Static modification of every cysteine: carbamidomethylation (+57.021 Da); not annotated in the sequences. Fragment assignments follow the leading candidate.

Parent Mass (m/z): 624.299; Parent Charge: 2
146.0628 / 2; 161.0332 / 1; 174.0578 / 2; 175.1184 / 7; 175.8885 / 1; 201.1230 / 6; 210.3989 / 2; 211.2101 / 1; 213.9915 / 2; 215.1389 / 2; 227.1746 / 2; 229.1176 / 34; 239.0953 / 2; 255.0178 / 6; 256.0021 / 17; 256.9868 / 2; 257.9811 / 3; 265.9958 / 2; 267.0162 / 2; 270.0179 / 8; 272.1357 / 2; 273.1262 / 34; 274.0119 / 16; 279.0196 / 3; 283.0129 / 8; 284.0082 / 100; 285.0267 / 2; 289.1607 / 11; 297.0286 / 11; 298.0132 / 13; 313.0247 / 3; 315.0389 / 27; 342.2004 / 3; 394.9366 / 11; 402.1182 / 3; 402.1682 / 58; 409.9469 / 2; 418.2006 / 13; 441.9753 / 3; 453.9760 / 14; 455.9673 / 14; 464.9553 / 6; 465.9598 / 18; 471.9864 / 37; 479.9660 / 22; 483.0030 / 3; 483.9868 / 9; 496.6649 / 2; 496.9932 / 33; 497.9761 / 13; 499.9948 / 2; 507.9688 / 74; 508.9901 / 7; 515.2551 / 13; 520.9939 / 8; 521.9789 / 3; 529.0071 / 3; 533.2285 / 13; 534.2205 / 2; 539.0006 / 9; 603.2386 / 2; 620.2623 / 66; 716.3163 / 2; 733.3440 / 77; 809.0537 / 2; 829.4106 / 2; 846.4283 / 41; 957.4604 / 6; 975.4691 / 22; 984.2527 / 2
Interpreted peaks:
733.34 → y(6)
620.26 → y(5)
402.17 → b(3)
846.43 → y(7)
273.13 → b(2)
975.47 → y(8)
418.20 → y(3)
515.26 → b(4)
533.23 → y(4)
289.16 → y(2)
175.12 → y(1)
957.46 → y(8)-18
342.20 → VEI internal
146.06 → a(1)
174.06 → b(1)
603.24 → y(5)-17
272.14 → y(2)-17
716.32 → y(6)-17
Assignment: [+42.0106]-MVEILSDENR (near certain, 99%)
Modifications: acetylation on the N-terminus
Elemental formula: C51H86N14O20S
Calculated monoisotopic mass: 1246.5864 Da
Intensity explained: 39%
Cleavages seen: 9 of 9
Organism: Homo sapiens
Residues the ladder does not order: none

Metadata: This sample is of Homo sapiens origin. Frag. method: HCD.